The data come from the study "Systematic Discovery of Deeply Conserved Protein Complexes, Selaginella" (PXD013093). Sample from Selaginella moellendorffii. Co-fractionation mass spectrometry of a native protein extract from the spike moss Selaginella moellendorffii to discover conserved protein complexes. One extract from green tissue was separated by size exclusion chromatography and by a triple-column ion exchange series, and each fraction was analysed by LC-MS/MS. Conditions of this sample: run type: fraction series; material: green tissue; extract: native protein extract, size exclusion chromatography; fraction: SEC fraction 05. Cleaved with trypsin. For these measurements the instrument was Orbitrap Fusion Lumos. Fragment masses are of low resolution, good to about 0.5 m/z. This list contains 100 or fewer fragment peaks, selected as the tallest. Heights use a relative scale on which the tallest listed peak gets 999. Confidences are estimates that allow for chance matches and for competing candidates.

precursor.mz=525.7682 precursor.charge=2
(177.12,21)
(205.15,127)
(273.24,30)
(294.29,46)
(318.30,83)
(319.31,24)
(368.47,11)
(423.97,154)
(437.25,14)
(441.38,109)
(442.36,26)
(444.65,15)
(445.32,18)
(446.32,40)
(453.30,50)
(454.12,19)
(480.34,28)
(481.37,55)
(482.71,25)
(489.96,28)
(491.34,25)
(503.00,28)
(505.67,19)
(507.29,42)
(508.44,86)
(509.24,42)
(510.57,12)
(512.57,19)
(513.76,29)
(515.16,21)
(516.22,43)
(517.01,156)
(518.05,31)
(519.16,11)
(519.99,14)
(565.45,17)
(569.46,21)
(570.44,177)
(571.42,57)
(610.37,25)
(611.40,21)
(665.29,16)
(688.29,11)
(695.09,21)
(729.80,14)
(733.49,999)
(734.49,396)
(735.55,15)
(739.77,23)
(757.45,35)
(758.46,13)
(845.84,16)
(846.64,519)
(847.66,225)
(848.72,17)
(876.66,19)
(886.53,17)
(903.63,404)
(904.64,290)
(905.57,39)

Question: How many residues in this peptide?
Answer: 8 residues long.

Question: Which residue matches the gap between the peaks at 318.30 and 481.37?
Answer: A difference of 163.07 is observed; it matches tyrosine (Y), residue mass 163.06.

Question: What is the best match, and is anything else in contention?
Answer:
- FGLYEFFK | 99%

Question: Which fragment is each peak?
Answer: 177.12: a2 | 205.15: b2 | 294.29: y2 | 318.30: b3 | 423.97: y6²⁺ | 441.38: y3 | 442.36: y3+i | 481.37: b4 | 517.01: parent-H2O²⁺ | 570.44: y4 | 571.42: y4+i | 610.37: b5 | 733.49: y5 | 734.49: y5+i | 757.45: b6 | 758.46: b6+i | 846.64: y6 | 847.66: y6+i | 903.63: y7

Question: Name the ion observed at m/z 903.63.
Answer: m/z 903.63 is due to y7, that is, the last 7 residues (GLYEFFK), charge 1+.

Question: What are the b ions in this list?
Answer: b2, b3, b4, b5 and b6.

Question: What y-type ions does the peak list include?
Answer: y2, y3, y4, y5, y6 and y7.